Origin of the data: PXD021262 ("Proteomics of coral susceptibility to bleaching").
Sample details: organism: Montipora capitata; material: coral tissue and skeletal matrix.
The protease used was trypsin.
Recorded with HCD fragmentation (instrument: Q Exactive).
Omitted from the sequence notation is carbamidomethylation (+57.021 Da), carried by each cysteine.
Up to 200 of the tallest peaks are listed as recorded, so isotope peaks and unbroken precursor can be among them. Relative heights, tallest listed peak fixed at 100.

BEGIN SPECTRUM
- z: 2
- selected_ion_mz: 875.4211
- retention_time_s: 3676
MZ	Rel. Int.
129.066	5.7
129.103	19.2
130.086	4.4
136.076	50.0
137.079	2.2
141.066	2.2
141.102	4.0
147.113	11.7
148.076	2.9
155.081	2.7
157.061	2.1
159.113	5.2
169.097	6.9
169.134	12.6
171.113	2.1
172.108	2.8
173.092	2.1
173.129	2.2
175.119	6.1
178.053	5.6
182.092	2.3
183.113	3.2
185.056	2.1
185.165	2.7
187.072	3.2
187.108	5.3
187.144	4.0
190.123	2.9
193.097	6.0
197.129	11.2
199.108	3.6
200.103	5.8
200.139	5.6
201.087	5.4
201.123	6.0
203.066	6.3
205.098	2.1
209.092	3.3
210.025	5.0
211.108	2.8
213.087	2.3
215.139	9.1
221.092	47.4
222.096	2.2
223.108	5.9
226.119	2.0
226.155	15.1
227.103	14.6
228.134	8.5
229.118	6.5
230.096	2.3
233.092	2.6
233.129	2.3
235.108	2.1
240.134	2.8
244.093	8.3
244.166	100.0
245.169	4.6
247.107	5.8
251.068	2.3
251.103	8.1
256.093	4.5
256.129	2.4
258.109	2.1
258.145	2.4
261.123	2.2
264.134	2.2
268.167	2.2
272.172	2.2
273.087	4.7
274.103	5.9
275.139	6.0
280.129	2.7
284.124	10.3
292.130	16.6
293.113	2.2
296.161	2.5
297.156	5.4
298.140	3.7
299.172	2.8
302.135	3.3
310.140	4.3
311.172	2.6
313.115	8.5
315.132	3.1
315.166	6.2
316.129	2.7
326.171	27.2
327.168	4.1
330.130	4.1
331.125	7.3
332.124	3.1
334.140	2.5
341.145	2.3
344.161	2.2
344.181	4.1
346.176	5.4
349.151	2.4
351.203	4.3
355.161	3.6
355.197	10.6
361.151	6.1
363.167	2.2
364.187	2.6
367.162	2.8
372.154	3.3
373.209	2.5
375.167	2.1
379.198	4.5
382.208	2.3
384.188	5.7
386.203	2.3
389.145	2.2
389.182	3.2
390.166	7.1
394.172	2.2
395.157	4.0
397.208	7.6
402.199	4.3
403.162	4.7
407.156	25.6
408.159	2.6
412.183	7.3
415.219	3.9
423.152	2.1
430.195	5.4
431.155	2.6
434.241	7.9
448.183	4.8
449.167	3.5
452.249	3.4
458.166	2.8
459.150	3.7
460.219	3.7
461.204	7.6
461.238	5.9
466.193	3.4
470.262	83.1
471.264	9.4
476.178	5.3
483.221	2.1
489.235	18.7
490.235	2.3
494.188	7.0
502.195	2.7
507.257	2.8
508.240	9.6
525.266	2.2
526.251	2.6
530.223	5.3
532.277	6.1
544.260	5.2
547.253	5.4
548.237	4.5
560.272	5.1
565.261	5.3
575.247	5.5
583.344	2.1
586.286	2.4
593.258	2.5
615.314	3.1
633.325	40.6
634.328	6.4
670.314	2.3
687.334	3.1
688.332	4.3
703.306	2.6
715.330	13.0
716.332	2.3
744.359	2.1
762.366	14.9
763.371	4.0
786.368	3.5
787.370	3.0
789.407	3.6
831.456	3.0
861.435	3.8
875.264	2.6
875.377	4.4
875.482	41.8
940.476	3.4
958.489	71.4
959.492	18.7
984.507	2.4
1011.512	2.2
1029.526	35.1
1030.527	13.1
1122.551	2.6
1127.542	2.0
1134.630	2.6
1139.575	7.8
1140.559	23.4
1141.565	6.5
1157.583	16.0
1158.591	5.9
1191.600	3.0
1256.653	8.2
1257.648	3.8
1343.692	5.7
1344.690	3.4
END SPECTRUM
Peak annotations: nothing assigned
Peptide matches: unknown